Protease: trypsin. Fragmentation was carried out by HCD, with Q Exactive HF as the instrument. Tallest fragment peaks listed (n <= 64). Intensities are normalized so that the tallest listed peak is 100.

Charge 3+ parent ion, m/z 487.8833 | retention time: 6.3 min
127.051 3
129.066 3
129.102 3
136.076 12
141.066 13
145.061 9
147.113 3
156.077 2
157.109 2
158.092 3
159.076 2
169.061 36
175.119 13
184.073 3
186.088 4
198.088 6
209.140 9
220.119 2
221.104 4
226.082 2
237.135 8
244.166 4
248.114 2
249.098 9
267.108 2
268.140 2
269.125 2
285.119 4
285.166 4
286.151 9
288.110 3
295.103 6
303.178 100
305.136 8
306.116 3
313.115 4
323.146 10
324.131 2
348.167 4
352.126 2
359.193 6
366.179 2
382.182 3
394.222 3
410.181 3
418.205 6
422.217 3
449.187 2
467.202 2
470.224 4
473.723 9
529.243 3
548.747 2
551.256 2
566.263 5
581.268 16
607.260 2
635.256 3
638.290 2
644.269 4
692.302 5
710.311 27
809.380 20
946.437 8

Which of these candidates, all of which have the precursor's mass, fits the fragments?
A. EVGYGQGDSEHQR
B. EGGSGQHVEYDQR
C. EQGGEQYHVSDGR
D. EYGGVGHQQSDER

Answer: B (EGGSGQHVEYDQR). b and y ions matched: 3 for A, 11 for B, 2 for C and 2 for D.

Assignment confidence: almost certain, 99%
Fragment matches: 175.119 y1, 303.178 y2, 418.205 y3, 581.268 y4, 710.311 y5, 809.380 y6, 946.437 y7, 473.723 y7²⁺, 566.263 y9²⁺, 638.290 y11²⁺, 644.269 b12²⁺, 157.109 y1-H2O, 158.092 y1-NH3, 285.166 y2-H2O, 286.151 y2-NH3, 692.302 y5-H2O, 529.243 y8-NH3²⁺, 169.061 b2-H2O, 226.082 b3-H2O, 313.115 b4-H2O, 635.256 b7-H2O, 159.076 a2, 127.051 GS-H2O internal, 145.061 GS internal, 186.088 GQ internal, 209.140 HV-CO internal, 237.135 HV internal, 323.146 GQH internal, 348.167 HVE-H2O internal, 366.179 HVE internal, 410.181 SGQH internal, 422.217 GQHV internal, 136.076 Imm-Y